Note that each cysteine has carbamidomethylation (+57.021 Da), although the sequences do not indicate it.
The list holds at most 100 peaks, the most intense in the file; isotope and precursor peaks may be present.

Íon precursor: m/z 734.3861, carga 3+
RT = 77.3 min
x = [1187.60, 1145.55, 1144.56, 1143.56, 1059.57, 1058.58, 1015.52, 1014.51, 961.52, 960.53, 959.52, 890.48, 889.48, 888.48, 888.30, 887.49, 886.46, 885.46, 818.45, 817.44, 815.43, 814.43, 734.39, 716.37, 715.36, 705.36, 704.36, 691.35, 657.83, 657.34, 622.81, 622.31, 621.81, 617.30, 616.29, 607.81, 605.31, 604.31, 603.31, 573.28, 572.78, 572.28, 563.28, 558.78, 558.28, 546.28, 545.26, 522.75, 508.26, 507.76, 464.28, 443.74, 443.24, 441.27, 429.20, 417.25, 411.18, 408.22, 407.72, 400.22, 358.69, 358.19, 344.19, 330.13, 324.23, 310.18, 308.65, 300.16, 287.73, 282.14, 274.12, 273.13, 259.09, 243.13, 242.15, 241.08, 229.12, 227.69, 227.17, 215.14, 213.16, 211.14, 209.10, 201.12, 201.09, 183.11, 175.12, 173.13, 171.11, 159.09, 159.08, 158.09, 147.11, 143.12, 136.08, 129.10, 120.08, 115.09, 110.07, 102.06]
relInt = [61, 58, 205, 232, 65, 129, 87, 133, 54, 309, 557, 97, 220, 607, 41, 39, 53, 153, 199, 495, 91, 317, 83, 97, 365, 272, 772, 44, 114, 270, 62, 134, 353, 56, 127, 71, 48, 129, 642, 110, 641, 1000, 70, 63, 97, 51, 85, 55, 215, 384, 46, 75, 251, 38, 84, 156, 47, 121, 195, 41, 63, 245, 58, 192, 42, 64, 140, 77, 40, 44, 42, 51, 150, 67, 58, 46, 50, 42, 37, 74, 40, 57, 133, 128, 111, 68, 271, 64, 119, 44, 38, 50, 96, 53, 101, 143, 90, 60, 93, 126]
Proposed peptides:
1. AHQAHAVVAEEVAALTGELER (confident)
Share of listed intensity explained: 87%
Bonds covered: 15 of 20
Protein: Zinc finger HIT domain-containing protein 2 (ZNHIT2, Q9UHR6)
Neutral mass: 2200.136 Da
Assigned peaks:
102.06  imm(E)
110.07  imm(H)
143.12  int. AV-CO
158.09  y1-NH3
159.08  int. TG
171.11  int. AV
175.12  y1
201.09  int. AE
201.12  int. EV-CO
209.10  b2
215.14  int. LT
229.12  int. EV
241.08  int. EE-H2O
242.15  int. VAA
243.13  int. EL
259.09  int. EE
273.13  b5(2+)
282.14  int. VAE-H2O
300.16  int. VAE
308.65  b6(2+)
330.13  int. AEE
358.19  b7(2+)
400.22  y3-NH3
407.72  b8(2+)
408.22  b8(2+)+i
417.25  y3
429.20  int. VAEE
443.24  b9(2+)
443.74  b9(2+)+i
507.76  b10(2+)
508.26  b10(2+)+i
545.26  b5
563.28  b11-H2O(2+)
572.28  b11(2+)
572.78  b11(2+)+i
573.28  b11(2+)+2i
603.31  y5
604.31  y5+i
605.31  y5+2i
616.29  b6
617.30  b6+i
621.81  b12(2+)
622.31  b12(2+)+i
622.81  b12(2+)+2i
657.34  b13(2+)
657.83  b13(2+)+i
704.36  y6
705.36  y6+i
715.36  b7
716.37  b7+i
814.43  b8
815.43  b8+i
817.44  y7
818.45  y7+i
885.46  b9
886.46  b9+i
888.48  y8
889.48  y8+i
890.48  y8+2i
959.52  y9
960.53  y9+i
1014.51  b10
1015.52  b10+i
1058.58  y10
1059.57  y10+i
1143.56  b11
1144.56  b11+i

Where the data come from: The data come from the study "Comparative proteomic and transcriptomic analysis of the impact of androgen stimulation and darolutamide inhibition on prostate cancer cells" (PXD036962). Source species: Homo sapiens. Conditions of this sample: strain: VCaP; material: prostate cancer cell line. For digestion, trypsin was used. Note that the data were acquired on Q Exactive Plus with HCD fragmentation.